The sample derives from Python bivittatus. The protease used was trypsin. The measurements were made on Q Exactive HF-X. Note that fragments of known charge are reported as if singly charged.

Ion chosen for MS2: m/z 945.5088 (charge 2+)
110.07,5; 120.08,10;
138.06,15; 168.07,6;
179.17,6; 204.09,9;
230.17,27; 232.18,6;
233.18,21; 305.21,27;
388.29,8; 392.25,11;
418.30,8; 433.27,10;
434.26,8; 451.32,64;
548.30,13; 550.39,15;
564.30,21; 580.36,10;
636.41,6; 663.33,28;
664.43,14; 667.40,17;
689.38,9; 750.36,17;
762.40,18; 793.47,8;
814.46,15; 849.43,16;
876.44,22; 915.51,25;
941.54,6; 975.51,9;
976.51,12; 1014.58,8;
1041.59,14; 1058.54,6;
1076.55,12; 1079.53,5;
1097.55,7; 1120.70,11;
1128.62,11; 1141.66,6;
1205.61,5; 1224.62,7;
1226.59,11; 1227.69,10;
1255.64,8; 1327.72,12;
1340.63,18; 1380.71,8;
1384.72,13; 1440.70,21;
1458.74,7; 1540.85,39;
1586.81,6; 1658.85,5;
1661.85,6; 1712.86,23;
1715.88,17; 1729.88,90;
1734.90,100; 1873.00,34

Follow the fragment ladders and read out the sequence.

The 2+ precursor ion, m/z 945.5088, has neutral mass 1889.003 Da.

In the y series, reading runs from the C-terminus and begins at water plus a proton (19.018):
y1 451.32: +432.30 = K(+304.21)
y2 580.36: +129.04 = E
y3 667.40: +87.04 = S
y4 814.46: +147.06 = F
y5 915.51: +101.05 = T
y6 1014.58: +99.07 = V
y7 1128.62: +114.04 = N
y8 1227.69: +99.07 = V
Taking the last y ion from MH+ leaves 662.32 = an unassigned stretch

Stepping through the b ions from the N-terminus, beginning from a proton (1.007):
b1 433.27: +432.26 = Q with the terminal +304.21
b2 548.30: +115.03 = D
b3 663.33: +115.03 = D
b4 762.40: +99.07 = V
b5 876.44: +114.04 = N
b6 975.51: +99.07 = V
b7 1076.55: +101.04 = T

Assigned peptide [TMTpro]-QDDVNVTFSEK[TMTpro], theoretical mass 1889.003 Da.

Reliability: high
Fragment matches: y(1) 451.32 | b(3) 663.33 | intact tag 305.21 | y(5) 915.51 | b(5) 876.44 | b(4) 762.40 | y(3) 667.40 | y(4) 814.46 | b(2) 548.30 | b(7) 1076.55 | y(7) 1128.62 | b(1) 433.27 | y(8) 1227.69 | y(2) 580.36 | Imm-F 120.08 | b(6) 975.51 | y(6) 1014.58 | b(7)-H2O 1058.54 | b(8)-H2O 1205.61